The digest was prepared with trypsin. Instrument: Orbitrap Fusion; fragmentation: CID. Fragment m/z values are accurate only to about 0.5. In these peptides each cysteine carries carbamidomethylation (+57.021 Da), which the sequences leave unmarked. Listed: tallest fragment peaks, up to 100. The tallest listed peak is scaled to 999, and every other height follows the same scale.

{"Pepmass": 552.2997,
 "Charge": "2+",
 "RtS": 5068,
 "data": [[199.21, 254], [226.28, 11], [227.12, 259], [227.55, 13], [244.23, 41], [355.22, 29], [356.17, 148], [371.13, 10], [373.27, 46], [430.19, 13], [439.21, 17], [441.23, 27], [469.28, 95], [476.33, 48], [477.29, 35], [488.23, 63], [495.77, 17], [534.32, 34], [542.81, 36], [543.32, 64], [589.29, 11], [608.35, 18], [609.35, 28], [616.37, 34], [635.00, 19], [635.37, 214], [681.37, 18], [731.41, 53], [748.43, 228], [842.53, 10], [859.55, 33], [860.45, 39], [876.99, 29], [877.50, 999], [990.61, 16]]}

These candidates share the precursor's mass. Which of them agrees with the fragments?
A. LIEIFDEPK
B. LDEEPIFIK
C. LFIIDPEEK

A.

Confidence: 99%
Assignments: y2 (244.23), y3 (373.27), y4 (488.23), y5 (635.37), y6 (748.43), y7 (877.50), b2 (227.12), b3 (356.17), b4 (469.28), b5 (616.37), y3-H2O (355.22), y7-H2O (859.55), a2 (199.21), a4 (441.23), p-H2O++ (543.32)